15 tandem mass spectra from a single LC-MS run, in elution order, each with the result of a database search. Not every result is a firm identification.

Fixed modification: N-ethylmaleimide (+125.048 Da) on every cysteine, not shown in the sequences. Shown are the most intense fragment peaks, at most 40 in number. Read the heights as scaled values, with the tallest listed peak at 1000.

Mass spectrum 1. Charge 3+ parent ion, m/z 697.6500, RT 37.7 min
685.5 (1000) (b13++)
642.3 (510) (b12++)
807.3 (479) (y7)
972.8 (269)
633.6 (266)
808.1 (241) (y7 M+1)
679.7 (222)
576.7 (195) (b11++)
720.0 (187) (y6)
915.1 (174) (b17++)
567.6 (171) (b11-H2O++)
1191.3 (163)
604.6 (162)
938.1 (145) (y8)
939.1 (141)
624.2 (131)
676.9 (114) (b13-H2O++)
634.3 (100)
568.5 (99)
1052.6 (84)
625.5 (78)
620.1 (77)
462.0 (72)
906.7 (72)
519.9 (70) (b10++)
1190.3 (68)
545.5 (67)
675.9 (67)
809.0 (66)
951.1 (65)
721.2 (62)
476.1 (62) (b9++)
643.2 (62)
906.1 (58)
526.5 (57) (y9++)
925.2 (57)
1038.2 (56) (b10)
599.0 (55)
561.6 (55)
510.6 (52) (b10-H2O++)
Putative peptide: EQHITITAGSNMSDDDIDK as its M+1 isotope 99%
Chemical formula: C84H136N24O36S
Matched intensity: 57%

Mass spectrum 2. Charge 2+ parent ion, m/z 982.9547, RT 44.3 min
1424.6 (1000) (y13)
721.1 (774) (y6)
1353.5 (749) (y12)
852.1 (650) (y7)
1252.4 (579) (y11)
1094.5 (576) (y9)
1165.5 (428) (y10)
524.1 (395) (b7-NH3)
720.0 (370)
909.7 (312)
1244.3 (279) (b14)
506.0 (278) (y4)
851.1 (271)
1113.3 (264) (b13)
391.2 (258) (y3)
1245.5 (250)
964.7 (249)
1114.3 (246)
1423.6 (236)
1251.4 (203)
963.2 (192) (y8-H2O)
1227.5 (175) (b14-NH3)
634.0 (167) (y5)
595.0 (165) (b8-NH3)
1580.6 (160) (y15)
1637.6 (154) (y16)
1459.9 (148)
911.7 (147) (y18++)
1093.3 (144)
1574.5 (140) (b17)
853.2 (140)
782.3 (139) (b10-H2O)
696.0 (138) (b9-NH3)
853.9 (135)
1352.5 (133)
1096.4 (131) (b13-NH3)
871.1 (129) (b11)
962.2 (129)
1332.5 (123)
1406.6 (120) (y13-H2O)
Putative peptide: AANAGGVATSALEMSQN(deam)SER 90%
Chemical formula: C77H129N25O33S
Matched intensity: 73%

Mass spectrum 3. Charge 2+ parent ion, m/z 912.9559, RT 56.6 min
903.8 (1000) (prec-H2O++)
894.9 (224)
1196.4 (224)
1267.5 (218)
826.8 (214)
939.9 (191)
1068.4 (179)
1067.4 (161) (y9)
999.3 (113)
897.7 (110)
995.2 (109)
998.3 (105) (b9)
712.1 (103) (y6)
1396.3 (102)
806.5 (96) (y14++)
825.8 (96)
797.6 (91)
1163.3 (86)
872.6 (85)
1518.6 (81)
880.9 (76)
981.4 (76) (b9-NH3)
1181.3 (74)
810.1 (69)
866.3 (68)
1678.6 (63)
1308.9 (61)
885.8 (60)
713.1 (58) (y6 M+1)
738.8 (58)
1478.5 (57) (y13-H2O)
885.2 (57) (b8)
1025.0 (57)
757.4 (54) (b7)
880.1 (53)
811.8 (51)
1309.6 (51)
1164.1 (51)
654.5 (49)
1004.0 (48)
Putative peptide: VLDTSLQQINSDYEAK as its M+1 isotope 90%
Chemical formula: C78H126N20O30
Matched intensity: 37%

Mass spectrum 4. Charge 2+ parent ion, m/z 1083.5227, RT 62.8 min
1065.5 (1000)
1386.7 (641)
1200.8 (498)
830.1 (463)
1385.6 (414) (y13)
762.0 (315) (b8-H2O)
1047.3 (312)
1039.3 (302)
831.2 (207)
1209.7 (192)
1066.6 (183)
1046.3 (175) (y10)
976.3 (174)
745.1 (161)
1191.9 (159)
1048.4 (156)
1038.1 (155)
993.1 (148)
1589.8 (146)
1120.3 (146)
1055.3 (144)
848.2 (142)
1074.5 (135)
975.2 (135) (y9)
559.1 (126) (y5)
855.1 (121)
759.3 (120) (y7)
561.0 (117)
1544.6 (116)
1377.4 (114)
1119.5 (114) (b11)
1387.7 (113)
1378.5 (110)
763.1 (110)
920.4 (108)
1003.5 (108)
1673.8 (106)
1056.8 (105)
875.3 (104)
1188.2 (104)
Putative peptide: GNGTYEGTPELASESININAK as its M+1 isotope 90%
Chemical formula: C91H145N25O36
Matched intensity: 17%

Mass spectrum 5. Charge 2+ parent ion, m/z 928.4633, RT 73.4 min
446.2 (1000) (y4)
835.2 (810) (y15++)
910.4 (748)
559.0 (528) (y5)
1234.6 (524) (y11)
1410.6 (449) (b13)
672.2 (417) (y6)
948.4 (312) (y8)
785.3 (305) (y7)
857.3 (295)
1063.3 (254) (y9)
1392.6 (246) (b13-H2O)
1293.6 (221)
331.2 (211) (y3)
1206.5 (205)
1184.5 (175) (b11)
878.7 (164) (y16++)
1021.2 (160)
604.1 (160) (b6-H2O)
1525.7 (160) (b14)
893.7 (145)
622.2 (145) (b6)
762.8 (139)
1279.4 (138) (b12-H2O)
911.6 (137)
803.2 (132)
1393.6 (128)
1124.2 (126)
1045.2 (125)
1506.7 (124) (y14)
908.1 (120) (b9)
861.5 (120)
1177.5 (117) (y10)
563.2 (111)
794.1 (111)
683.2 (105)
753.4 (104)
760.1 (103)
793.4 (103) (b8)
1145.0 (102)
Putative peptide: VSYGSQGNDYLLLN(deam)GVR 98%
Chemical formula: C81H126N22O28
Matched intensity: 66%

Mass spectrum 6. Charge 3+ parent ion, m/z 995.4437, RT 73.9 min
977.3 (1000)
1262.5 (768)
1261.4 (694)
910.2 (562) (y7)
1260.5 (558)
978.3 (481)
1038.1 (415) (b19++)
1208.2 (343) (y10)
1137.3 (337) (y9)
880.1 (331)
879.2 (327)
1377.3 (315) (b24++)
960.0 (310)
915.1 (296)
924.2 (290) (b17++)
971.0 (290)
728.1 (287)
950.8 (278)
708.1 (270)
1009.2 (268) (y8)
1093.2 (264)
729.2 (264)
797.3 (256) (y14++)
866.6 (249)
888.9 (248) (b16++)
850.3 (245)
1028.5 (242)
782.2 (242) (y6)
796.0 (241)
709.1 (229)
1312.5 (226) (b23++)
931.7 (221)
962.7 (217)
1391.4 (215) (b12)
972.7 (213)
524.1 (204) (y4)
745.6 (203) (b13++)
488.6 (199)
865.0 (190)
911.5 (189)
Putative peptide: WEGDGN(deam)GHCPVLVGTQAQVQEEYEGR 75%

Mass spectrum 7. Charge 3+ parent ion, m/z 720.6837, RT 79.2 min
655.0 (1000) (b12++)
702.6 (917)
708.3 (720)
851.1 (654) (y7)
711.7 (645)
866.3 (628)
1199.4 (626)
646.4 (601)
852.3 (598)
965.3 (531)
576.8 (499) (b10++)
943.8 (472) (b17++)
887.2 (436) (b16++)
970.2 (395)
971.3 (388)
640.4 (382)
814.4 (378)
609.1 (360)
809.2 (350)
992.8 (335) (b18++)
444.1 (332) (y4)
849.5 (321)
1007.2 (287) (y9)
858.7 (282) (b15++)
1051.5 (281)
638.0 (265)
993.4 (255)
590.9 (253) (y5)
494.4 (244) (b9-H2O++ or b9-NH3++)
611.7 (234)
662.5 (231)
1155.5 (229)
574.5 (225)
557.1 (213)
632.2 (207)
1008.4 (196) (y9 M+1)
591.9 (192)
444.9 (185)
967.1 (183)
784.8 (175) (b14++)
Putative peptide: HLDNNNPTVM(ox)GVMEFGIVR as its M+1 isotope 80%

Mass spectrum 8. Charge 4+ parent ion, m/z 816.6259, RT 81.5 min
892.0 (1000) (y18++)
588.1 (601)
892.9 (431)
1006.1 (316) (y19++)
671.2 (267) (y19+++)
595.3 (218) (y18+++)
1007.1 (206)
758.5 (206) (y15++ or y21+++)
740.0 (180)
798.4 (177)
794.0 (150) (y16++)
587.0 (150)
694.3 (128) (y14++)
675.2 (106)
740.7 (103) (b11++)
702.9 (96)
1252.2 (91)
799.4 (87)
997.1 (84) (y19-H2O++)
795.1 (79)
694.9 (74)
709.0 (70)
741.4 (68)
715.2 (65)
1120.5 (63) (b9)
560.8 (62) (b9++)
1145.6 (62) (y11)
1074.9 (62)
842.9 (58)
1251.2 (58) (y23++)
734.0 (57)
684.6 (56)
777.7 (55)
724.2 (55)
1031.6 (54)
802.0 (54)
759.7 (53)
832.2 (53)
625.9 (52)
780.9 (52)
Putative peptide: MIYSHEVEMMCPVAQGANHGPAPIPEEAK as its M+2 isotope 90%
Chemical formula: C141H217N37O44S4
Matched intensity: 46%

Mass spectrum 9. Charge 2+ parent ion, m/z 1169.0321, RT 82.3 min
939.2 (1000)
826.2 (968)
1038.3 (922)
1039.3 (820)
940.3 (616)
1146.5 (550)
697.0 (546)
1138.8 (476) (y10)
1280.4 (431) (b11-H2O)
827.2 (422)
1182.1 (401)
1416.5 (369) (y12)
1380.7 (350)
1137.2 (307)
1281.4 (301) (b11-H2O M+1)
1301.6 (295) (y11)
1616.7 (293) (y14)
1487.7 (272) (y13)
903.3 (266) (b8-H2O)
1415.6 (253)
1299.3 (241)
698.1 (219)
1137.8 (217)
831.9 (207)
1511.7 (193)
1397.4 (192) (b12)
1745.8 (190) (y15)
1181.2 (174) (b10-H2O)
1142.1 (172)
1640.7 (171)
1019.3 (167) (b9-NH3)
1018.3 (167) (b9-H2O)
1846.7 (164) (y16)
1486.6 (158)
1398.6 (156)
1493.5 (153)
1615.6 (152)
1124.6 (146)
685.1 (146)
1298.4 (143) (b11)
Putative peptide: EPTYTEEADYVVIESTYGN(deam)R 50%; else EPTYTEEADYVVIESTYGNR as its M+1 isotope 40%

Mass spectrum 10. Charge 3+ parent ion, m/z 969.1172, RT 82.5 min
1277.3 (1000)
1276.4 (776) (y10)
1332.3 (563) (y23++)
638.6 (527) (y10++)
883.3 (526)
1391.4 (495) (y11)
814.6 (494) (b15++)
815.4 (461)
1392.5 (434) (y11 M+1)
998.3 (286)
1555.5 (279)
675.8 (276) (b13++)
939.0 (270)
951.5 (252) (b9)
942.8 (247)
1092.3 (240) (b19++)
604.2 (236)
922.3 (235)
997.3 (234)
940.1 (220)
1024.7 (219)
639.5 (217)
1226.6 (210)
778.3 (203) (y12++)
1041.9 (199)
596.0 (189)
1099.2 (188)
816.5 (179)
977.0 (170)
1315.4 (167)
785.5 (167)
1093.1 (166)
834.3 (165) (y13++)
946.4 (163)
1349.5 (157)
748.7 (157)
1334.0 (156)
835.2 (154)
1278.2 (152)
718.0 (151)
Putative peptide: IKPEGAIQNNDGLYDPDCDEQGLFK as its M+1 isotope 90%
Chemical formula: C126H190N32O45S
Matched intensity: 38%

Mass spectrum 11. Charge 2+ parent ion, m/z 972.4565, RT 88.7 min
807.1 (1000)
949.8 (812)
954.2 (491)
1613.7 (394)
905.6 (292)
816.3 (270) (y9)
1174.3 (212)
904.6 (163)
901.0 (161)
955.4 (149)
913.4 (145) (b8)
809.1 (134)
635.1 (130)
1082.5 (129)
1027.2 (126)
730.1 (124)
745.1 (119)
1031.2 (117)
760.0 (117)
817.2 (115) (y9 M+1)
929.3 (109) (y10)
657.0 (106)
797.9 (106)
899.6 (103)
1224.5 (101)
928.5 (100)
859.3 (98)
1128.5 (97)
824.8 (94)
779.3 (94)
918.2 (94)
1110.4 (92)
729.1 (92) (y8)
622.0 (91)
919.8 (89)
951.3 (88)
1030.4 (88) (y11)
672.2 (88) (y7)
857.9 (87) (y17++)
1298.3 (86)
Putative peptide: DLWGGGCVTISGPSNGAAR as its M+1 isotope 90%
Chemical formula: C82H127N25O28S
Matched intensity: 14%

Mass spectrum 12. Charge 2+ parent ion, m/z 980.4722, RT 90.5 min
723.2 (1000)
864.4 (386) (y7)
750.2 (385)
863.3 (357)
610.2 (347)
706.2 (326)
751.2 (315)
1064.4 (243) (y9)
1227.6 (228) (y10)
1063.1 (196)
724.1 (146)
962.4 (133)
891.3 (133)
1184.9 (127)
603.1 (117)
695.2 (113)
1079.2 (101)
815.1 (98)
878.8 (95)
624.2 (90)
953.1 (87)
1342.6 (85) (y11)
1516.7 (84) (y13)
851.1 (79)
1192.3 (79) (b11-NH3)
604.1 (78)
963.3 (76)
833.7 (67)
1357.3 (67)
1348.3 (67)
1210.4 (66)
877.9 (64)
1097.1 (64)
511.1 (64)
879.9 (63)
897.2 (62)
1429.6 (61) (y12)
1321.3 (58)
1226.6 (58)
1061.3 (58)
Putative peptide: EEANSSDYSIIFN(deam)TLQK 50%; else EEANSSDYSIIFNTLQK as its M+1 isotope 20%; else EEANSSDYSIIFNTLQ(deam)K 10%

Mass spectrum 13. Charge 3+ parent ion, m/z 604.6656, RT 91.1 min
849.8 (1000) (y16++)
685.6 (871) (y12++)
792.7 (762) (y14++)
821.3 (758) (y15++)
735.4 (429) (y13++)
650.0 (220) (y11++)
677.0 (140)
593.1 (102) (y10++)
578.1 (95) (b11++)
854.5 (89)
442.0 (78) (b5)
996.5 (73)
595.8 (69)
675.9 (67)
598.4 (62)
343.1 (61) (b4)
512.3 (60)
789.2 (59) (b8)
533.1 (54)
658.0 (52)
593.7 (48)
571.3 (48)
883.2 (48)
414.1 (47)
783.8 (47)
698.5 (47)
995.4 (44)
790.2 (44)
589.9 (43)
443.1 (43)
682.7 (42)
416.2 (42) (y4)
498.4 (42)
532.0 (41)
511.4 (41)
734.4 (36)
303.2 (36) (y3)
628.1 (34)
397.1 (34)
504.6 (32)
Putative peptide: LGGDVALYHLDIQLGAR as its M+1 isotope 98%
Chemical formula: C81H131N23O24
Matched intensity: 76%

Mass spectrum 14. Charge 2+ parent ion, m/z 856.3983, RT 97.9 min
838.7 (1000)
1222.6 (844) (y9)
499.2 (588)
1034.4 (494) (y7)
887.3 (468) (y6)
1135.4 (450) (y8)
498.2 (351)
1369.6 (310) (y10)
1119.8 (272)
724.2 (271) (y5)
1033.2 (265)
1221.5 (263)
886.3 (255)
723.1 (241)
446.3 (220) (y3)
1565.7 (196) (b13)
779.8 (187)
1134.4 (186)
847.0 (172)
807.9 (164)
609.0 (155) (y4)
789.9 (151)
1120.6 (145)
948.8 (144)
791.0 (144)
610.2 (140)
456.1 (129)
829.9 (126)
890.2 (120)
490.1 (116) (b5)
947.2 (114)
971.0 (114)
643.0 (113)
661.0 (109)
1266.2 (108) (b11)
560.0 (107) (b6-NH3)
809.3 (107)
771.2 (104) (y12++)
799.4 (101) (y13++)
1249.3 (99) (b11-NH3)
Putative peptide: NGGNFSTFYN(deam)YWIK 90%
Chemical formula: C82H106N18O23
Matched intensity: 42%

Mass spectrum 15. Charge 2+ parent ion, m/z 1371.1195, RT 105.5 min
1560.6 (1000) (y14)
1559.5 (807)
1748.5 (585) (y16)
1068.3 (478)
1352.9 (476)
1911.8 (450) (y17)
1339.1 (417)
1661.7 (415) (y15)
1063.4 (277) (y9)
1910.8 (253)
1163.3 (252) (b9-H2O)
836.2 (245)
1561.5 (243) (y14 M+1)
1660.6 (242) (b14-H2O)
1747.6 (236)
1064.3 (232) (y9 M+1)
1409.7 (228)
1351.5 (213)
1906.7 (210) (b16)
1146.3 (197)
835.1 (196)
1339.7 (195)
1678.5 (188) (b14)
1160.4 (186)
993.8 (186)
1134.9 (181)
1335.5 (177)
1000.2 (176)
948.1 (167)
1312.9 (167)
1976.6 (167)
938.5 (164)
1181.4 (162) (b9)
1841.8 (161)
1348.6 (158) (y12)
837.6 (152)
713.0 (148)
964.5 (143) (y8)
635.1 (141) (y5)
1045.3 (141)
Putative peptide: NFEYIYYSTPN(deam)DAVVESLSDEER 75%; else NFEYIYYSTPNDAVVESLSDEER as its M+1 isotope 15%

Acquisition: Enzymatic digestion was performed using trypsin. Instrument = Orbitrap Fusion Lumos; fragmentation = CID. Fragment tolerance: 0.5 m/z.